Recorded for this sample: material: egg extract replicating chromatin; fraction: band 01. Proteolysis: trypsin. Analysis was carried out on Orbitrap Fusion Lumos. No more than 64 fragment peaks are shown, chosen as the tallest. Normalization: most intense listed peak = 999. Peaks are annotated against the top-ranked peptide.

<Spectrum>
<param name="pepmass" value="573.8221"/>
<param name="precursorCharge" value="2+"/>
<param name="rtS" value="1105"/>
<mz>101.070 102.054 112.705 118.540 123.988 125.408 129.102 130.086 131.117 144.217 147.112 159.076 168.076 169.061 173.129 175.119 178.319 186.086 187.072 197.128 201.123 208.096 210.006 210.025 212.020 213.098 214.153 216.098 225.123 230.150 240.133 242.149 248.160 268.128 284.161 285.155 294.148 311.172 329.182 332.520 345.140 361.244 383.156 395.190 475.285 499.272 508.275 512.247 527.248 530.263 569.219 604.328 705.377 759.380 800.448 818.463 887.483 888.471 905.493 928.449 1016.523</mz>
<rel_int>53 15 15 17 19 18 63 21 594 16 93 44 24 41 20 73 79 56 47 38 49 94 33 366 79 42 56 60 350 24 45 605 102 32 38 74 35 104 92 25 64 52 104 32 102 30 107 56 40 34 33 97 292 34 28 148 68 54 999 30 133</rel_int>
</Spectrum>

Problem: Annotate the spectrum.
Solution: 147.112 -> y1 +K | 248.160 -> y2 +T | 361.244 -> y3 +L | 475.285 -> y4 +N | 604.328 -> y5 +E | 705.377 -> y6 +T | 818.463 -> y7 +L | 905.493 -> y8 +S | 242.149 -> b2 +LQ | 329.182 -> b3 +S | 129.102 -> y1-H2O | 130.086 -> y1-NH3 | 230.150 -> y2-H2O | 800.448 -> y7-H2O | 887.483 -> y8-H2O | 888.471 -> y8-NH3 | 1016.523 -> y9-NH3 | 508.275 -> y9-H2O²⁺ | 225.123 -> b2-NH3 | 311.172 -> b3-H2O | 214.153 -> a2 | 173.129 -> internal SL-CO | 201.123 -> internal SL | 216.098 -> internal QS | 345.140 -> internal TEN | 101.070 -> Q immonium | 102.054 -> E immonium

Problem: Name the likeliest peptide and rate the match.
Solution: LQSLTENLTK
Reliability: probable
Other possibilities: LQSITENLTK, outside chance
Mass alone cannot separate the I and L versions.

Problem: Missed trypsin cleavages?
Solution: There are none.

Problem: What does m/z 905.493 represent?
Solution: The m/z 905.493 peak is y8, meaning the last 8 residues (SLTENLTK), charge 1+.

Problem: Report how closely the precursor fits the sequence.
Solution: That is an error of +0.4 ppm, since the calculated m/z is 573.8219.